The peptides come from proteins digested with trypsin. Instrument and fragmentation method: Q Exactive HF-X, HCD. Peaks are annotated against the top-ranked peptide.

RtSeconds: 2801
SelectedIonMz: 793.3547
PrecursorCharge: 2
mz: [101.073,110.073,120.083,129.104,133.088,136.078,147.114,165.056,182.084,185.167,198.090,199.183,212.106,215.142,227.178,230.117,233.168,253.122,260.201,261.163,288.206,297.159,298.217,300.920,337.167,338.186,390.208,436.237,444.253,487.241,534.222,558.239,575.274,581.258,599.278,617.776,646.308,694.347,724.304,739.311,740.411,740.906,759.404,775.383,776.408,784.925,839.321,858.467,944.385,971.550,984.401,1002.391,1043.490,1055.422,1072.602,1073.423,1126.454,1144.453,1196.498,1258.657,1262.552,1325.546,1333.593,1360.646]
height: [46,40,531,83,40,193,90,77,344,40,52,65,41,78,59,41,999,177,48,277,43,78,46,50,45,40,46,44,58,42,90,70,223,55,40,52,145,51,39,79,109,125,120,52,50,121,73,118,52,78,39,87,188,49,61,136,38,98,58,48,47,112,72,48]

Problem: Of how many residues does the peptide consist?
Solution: 13 residues in total.

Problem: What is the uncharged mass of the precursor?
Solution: By the relation M = (m/z − 1.00728) × 2, M is 1584.695 Da.

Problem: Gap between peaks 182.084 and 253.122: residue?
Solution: The difference is 71.038, which corresponds to alanine (A), residue mass 71.037.

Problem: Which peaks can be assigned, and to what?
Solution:
182.084,y1
253.122,y2
739.311,y6
1196.498,y10
1325.546,y11
261.163,b2
390.208,b3
1262.552,b10
1333.593,b11
233.168,a2
110.073,Imm-H
120.083,Imm-F
136.078,Imm-Y

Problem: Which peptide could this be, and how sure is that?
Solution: FIENDDIHDYAAY - confident

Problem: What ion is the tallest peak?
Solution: The peak at m/z 233.168 is a2: the first 2 residues (FI), charge 1+, minus CO.